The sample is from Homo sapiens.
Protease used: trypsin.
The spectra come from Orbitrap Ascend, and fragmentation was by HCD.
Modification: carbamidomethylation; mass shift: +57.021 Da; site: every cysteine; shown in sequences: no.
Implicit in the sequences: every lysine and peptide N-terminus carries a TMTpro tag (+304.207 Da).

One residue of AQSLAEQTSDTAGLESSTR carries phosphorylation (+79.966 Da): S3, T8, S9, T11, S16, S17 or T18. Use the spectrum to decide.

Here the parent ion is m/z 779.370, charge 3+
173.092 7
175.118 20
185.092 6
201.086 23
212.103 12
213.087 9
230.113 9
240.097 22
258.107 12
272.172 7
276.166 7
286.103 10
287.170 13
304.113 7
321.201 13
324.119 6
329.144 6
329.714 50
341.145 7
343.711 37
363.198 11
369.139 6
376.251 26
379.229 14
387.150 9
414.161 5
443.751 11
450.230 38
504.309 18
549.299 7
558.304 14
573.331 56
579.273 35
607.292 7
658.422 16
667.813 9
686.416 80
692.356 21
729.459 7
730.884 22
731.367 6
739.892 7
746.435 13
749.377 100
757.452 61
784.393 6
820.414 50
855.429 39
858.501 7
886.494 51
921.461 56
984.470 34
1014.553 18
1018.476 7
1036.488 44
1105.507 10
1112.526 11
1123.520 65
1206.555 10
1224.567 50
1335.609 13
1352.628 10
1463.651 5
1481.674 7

The site is S3, that is, AQS(ph)LAEQTSDTAGLESSTR. S3, not T8, is consistent with b5 at 855.429, b6 at 984.470 and y12 at 1224.567. The ion evidence from b5 at 855.429, y11 at 1123.520 and y12 at 1224.567 matches a modified S3 and not a modification on S9. Ion evidence (y9 at 921.461, y11 at 1123.520 and y12 at 1224.567) fits S3, not T11.

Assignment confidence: 0.99
Identified fragments: 175.118 = y1 | 276.166 = y2 | 363.198 = y3 | 450.230 = y4 | 579.273 = y5 | 692.356 = y6 | 749.377 = y7 | 820.414 = y8 | 921.461 = y9 | 1036.488 = y10 | 1123.520 = y11 | 1224.567 = y12 | 1352.628 = y13 | 1481.674 = y14 | 376.251 = b1 | 504.309 = b2 | 784.393 = b4 | 855.429 = b5 | 984.470 = b6 | 1112.526 = b7 | 731.367 = y7-H2O | 1018.476 = y10-H2O | 1105.507 = y11-H2O | 1206.555 = y12-H2O | 1335.609 = y13-NH3 | 667.813 = y13-H2O(2+) | 1463.651 = y14-H2O | 573.331 = b3-H3PO4 | 686.416 = b4-H3PO4 | 757.452 = b5-H3PO4 | 886.494 = b6-H3PO4 | 1014.553 = b7-H3PO4 | 173.092 = TA internal | 201.086 = AE internal | 212.103 = QT-H2O internal | 230.113 = QT internal | 240.097 = EQ-H2O internal | 258.107 = EQ internal | 286.103 = TSD-H2O internal | 304.113 = TSD internal | 329.144 = AEQ internal